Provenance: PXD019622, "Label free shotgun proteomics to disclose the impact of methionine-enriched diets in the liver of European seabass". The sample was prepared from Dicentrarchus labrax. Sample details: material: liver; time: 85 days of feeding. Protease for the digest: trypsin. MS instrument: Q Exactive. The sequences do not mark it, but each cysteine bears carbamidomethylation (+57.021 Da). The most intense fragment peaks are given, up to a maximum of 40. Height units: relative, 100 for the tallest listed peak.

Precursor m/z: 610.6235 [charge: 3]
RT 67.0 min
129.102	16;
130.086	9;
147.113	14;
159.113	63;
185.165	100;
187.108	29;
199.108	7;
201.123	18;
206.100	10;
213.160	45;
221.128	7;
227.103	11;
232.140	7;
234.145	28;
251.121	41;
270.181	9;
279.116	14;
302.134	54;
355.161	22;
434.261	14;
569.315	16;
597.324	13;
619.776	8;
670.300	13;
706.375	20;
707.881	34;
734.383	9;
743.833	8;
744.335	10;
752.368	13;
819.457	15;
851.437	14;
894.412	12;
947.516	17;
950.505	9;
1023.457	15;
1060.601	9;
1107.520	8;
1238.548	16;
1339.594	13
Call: LVMFTSQECHYSISK
Chance of being right: 99%
PTMs: only the fixed ones; Calculated monoisotopic mass: 1828.8488 Da; Matched intensity: 53%; Cleavages seen: 11 of 14; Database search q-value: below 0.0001; Protein: Glutamate decarboxylase like 1 (LOC127367357, A0A8C4ETV1); Position in protein: 201-215; Organism: Dicentrarchus labrax; Neutral mass: 1828.849 Da; Residues whose order the peaks leave open: L1-V2, S6-Q7, S12-I13
Assignments: 185.165 is a2; 213.160 is b2; 251.121 is int MF-CO; 234.145 is y2; 201.123 is int SI; 129.102 is y1-H2O; 1238.548 is y10; 1023.457 is y8; 434.261 is y4; 147.113 is y1; 279.116 is int MF; 670.300 is y11^2; 597.324 is y5; 1339.594 is y11; 894.412 is y7; 744.335 is y12^2 13C; 734.383 is y6; 130.086 is y1-NH3; 743.833 is y12^2; 619.776 is y10^2